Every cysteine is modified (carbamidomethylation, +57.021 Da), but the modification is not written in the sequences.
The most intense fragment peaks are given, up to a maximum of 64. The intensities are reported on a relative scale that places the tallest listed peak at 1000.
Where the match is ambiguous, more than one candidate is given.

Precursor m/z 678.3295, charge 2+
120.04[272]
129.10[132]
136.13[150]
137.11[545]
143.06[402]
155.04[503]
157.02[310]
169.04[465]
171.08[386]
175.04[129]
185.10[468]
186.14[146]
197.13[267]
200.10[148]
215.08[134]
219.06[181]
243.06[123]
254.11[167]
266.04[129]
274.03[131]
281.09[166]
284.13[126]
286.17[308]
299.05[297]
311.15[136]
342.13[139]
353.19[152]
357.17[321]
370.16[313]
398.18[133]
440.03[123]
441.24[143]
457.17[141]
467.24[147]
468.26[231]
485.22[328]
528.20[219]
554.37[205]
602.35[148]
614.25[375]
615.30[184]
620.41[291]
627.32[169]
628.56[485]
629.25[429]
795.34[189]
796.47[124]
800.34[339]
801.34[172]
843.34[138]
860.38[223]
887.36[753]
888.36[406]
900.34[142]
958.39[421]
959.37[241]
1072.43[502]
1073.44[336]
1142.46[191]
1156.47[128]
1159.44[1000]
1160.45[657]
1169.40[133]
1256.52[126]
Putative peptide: VPSNASWEQAMK[+8.0142]
Est. probability: 0.99
Runners-up: n/a
PTMs: a heavy SILAC label on K12
Molecular formula: C52[13C]6H90N14[15N]2O19S
Bonds covered: 11 of 11
Observed mass: 1354.644 Da
Order not fixed by the main ion series: none
Peak annotations:
120.04[272] n/a
129.10[132] n/a
136.13[150] n/a
137.11[545] y_1-H2O
143.06[402] n/a
155.04[503] y_1
157.02[310] n/a
169.04[465] a_2
171.08[386] n/a
175.04[129] n/a
185.10[468] n/a
186.14[146] n/a
197.13[267] b_2
200.10[148] n/a
215.08[134] n/a
219.06[181] n/a
243.06[123] n/a
254.11[167] n/a
266.04[129] b_3-H2O
274.03[131] n/a
281.09[166] n/a
284.13[126] b_3
286.17[308] y_2
299.05[297] n/a
311.15[136] n/a
342.13[139] n/a
353.19[152] n/a
357.17[321] y_3
370.16[313] a_4
398.18[133] b_4
440.03[123] n/a
441.24[143] a_5
457.17[141] n/a
467.24[147] y_4-H2O
468.26[231] y_4-NH3
485.22[328] y_4
528.20[219] n/a
554.37[205] n/a
602.35[148] n/a
614.25[375] y_5
615.30[184] y_5 M+1
620.41[291] n/a
627.32[169] n/a
628.56[485] n/a
629.25[429] y_11²⁺
795.34[189] n/a
796.47[124] n/a
800.34[339] y_6
801.34[172] y_6 M+1
843.34[138] a_8
860.38[223] n/a
887.36[753] y_7
888.36[406] y_7 M+1
900.34[142] n/a
958.39[421] y_8
959.37[241] y_8 M+1
1072.43[502] y_9
1073.44[336] y_9 M+1
1142.46[191] y_10-NH3
1156.47[128] n/a
1159.44[1000] y_10
1160.45[657] y_10 M+1
1169.40[133] n/a
1256.52[126] y_11

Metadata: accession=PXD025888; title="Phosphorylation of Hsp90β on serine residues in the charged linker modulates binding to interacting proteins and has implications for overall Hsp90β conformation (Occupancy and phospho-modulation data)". The material is from Homo sapiens. Measured on Orbitrap Fusion. Low-resolution MS/MS; allow 0.5 m/z on fragment masses.